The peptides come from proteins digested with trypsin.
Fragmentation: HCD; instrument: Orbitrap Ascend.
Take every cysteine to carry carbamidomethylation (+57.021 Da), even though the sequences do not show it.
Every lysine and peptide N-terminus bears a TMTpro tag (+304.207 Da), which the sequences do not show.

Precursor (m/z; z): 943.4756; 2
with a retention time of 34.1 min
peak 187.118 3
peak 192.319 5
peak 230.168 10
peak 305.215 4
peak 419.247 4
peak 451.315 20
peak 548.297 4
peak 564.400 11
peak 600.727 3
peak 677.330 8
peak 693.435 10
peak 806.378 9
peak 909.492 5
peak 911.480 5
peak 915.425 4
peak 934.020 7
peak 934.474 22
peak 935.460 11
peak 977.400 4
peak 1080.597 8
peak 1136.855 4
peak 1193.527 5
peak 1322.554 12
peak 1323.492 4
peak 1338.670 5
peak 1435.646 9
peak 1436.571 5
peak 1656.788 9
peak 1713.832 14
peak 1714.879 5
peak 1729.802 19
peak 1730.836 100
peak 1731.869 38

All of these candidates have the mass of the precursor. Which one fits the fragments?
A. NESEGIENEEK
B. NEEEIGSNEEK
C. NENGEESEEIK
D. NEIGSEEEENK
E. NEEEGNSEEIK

It is E, NEEEGNSEEIK.

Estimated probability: 99%
Interpreted peaks:
| m/z | ion |
|---|---|
| 305.215 | whole tag |
| 419.247 | b1 |
| 451.315 | y1 |
| 548.297 | b2 |
| 564.400 | y2 |
| 677.330 | b3 |
| 693.435 | y3 |
| 806.378 | b4 |
| 934.474 | prec-H2O 2+ |
| 1080.597 | y7 |
| 1193.527 | b8 |
| 1322.554 | b9 |
| 1338.670 | y9 |
| 1435.646 | b10 |